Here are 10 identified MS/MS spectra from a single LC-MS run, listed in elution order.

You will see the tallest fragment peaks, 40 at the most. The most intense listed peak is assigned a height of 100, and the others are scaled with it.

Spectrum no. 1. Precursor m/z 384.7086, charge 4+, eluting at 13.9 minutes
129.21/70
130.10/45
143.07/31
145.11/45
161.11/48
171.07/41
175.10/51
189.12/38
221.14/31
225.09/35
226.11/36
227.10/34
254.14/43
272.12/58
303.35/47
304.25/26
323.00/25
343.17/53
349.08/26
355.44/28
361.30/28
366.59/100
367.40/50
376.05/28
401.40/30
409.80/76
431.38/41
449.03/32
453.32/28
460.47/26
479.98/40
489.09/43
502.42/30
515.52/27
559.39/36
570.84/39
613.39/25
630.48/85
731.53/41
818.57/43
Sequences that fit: {"TSTAQAGTSTAQKRK": "secure, 99%"}
Explained peaks:
- y5, 630.48
- y7 2+, 409.80
- y1-H2O, 129.21
- a2, 161.11
- y2, 303.35
- y7, 818.57
- y9 2+, 489.09
- y3, 431.38
- y6, 731.53
- b2, 189.12
- y4, 559.39
- b4, 361.30
- y10-H2O 2+, 515.52
- y8 2+, 460.47
- y5-NH3, 613.39

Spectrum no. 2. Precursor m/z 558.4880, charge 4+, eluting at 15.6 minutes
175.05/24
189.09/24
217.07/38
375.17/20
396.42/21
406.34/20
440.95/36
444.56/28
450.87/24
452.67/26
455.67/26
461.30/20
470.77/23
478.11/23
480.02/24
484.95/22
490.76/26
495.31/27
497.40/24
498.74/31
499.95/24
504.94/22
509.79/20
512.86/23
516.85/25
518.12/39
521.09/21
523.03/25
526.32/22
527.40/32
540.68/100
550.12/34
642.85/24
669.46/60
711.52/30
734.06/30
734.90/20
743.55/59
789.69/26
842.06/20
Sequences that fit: {"ASESSSSEESSEEEEEDKKK": "probable, 90%"}
Source protein: Nucleolar and coiled-body phosphoprotein 1 (Nolc1, E9Q5C9) | Location: 128-147 | Species: Mus musculus
Explained peaks:
- y11 2+, 669.46
- y4 or y8 2+, 518.12
- y12 2+, 734.06
- b4, 375.17
- y14 2+, 842.06

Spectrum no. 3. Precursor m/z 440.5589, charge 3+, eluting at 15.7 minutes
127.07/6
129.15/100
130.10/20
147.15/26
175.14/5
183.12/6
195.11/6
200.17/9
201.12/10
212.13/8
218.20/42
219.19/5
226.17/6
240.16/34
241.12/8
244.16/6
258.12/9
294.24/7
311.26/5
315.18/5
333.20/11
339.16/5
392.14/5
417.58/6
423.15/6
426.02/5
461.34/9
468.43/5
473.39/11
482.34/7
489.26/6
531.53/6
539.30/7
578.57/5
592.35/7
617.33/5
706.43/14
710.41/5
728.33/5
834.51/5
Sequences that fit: {"EQVEKNMKDAK": "secure, 99%"}
Source protein: Splicing factor, proline- and glutamine-rich (Sfpq, Q8VIJ6) | Location: 498-508 | Species: Mus musculus
Explained peaks:
- y1-H2O, 129.15
- y2, 218.20
- b2-H2O, 240.16
- y1, 147.15
- y6, 706.43
- y8-H2O 2+, 473.39
- y3, 333.20
- y2-NH3, 201.12
- y4, 461.34
- y2-H2O, 200.17
- b2, 258.12
- y5, 592.35
- y8 2+, 482.34
- y7, 834.51
- b3-H2O, 339.16
- b6, 728.33
- y3-H2O, 315.18
- b6-H2O, 710.41

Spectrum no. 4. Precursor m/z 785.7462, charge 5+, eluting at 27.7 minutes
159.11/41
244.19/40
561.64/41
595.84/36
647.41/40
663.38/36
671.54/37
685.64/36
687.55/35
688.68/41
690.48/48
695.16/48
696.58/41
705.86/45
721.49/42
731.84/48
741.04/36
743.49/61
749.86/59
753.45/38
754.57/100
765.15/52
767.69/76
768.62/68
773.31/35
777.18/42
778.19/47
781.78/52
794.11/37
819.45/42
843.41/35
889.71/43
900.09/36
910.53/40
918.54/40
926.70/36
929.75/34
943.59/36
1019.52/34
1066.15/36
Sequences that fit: {"SAEETGDARPETAM(+15.99)DHEHM(+15.99)TAAYPVEHSQLETHSK": "probable, 90%"}
Source protein: Protein PRRC2C (Prrc2c, Q3TLH4) | Location: 800-834 | Species: Mus musculus
Explained peaks:
- b2, 159.11

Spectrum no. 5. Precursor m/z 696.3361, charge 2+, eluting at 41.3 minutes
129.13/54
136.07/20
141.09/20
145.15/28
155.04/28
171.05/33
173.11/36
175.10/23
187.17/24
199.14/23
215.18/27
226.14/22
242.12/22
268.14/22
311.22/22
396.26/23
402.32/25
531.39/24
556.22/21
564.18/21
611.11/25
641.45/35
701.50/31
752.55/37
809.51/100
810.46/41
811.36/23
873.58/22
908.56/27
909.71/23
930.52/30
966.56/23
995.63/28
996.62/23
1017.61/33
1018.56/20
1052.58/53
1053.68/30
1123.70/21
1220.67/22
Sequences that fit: {"ATSDSGGDGLEAALK": "secure, 99%"}
Source protein: Biorientation of chromosomes in cell division protein 1-like 1 (Bod1l, E9Q6J5) | Location: 260-274 | Species: Mus musculus
Explained peaks:
- y1-H2O, 129.13
- b2, 173.11
- y11, 1017.61
- y7, 701.50
- y10, 930.52
- b2-H2O, 155.04
- a2, 145.15
- y4, 402.32
- y5, 531.39
- b3-H2O, 242.12
- y9, 873.58
- y11 iso1, 1018.56

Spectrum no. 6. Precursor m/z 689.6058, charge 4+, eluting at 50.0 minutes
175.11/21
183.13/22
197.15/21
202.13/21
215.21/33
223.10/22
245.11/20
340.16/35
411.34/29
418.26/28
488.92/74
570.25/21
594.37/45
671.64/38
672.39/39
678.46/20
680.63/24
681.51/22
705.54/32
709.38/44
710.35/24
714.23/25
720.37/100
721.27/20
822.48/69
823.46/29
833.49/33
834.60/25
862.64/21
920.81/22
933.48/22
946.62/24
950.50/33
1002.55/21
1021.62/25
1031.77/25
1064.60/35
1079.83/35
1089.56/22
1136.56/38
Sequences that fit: {"NSGEPLPPKLGPSSPAHSGALDLDGVSR": "probable, 90%"}
Source protein: SH3 and PX domain-containing protein 2B (Sh3pxd2b, A2AAY5) | Location: 278-305 | Species: Mus musculus
Explained peaks:
- y22 3+, 720.37
- b12 2+, 594.37
- b14-H2O 2+, 672.39
- y23 2+, 1136.56
- y22 2+, 1079.83
- y17 2+ or y25 3+, 833.49
- y4, 418.26
- y11, 1089.56
- y10, 1002.55
- y1, 175.11
- b2, 202.13
- a6, 570.25
- b7-NH3, 678.46
- y2-NH3, 245.11

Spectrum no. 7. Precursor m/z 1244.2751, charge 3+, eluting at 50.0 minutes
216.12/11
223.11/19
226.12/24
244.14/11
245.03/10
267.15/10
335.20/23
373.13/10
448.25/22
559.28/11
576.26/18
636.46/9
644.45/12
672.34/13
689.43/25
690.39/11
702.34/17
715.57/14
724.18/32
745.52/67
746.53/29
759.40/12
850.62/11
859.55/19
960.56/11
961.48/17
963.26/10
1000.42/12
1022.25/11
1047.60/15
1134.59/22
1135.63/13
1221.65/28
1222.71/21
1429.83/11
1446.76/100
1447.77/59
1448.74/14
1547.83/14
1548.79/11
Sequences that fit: {"SSSEANISSSVSKNSSSSGSSLLTPQSSSTNPSLLTSK": "probable, 90%"}
Source protein: CDKN2A-interacting protein (Cdkn2aip, Q8BI72) | Location: 317-354 | Species: Mus musculus
Explained peaks:
- y14, 1446.76
- y7, 745.52
- y14 iso1, 1447.77
- y14 2+, 724.18
- y7 iso1, 746.53
- y12, 1221.65
- b7, 689.43
- y3, 335.20
- y11, 1134.59
- y4, 448.25
- y12 iso1, 1222.71
- y8, 859.55
- b6, 576.26
- y10, 1047.60
- y15, 1547.83
- y11 iso1, 1135.63
- b7-NH3, 672.34
- b8-NH3, 759.40
- y15 iso1, 1548.79
- y2-H2O, 216.12
- y9, 960.56
- b7 iso1, 690.39
- y14-NH3, 1429.83
- b3-H2O, 244.14
- b4-H2O, 373.13

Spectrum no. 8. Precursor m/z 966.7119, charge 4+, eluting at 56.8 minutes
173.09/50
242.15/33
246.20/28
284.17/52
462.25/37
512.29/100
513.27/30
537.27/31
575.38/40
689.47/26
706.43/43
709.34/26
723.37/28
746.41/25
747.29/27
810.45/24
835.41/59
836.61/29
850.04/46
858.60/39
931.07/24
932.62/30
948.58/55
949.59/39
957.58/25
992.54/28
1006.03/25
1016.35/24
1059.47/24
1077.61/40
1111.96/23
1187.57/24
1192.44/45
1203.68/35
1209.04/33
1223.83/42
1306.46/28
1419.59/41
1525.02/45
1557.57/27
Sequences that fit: {"LKPGEIDPNPETKPARPDPIDM(+15.99)DEDELEMLSEAR": "probable, 90%"}
Explained peaks:
- y7, 835.41
- y8, 948.58
- y14 2+, 850.04
- y10, 1192.44
- y6, 706.43
- b13 or y12-NH3, 1419.59
- y9, 1077.61
- y5, 575.38
- y8 iso1, 949.59
- y22 3+, 858.60
- y4, 462.25
- b2, 242.15
- y7 iso1, 836.61
- y2, 246.20
- y6-NH3, 689.47
- y9-H2O, 1059.47

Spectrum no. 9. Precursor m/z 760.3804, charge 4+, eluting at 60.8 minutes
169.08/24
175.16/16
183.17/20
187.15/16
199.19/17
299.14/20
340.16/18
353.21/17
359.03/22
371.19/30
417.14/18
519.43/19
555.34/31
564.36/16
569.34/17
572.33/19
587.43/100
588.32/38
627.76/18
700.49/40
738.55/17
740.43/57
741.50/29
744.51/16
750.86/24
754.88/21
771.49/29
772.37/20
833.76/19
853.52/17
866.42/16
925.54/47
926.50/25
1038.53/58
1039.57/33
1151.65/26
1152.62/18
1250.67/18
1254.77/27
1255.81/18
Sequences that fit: {"NADLHSGTELIVDNSM(+15.99)APASDLALPLETK": "probable, 90%"}
Source protein: Microtubule-associated protein 4 (Map4, P27546) | Location: 529-557 | Species: Mus musculus
Explained peaks:
- y5, 587.43
- b10, 1038.53
- b14 2+, 740.43
- b9, 925.54
- y6, 700.49
- y5 iso1, 588.32
- b10 iso1, 1039.57
- y7, 771.49
- y12, 1254.77
- b11, 1151.65
- b9 iso1, 926.50
- b2-NH3, 169.08
- y12 iso1, 1255.81
- b11 iso1, 1152.62
- b12, 1250.67
- y5-H2O, 569.34

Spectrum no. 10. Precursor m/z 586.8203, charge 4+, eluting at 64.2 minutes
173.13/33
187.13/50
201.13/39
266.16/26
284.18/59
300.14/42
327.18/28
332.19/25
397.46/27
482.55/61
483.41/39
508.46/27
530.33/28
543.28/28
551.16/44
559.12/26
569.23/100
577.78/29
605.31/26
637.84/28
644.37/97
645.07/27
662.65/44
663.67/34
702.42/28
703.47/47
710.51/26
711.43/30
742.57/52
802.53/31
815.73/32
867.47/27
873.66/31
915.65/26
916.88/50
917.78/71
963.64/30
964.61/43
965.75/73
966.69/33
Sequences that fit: {"LSTLPSDFC(+57.02)GLTHLVKLDLSK": "secure, 99%"}
Source protein: Leucine-rich repeat-containing protein 59 (Lrrc59, Q922Q8) | Location: 51-71 | Species: Mus musculus
Explained peaks:
- y17 3+, 644.37
- y17 2+, 965.75
- b3-H2O, 284.18
- y13 2+, 742.57
- y16 2+, 916.88
- y6, 703.47
- y12 2+, 662.65
- b2, 201.13
- a2, 173.13
- y14 2+, 815.73
- y7, 802.53
- y15 2+, 873.66
- y10 2+, 577.78
- b12-H2O 2+, 637.84
- y8, 915.65

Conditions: The sample comes from Mus musculus. The protein sample was treated with trypsin for digestion. Fragment tolerance: 0.5 m/z.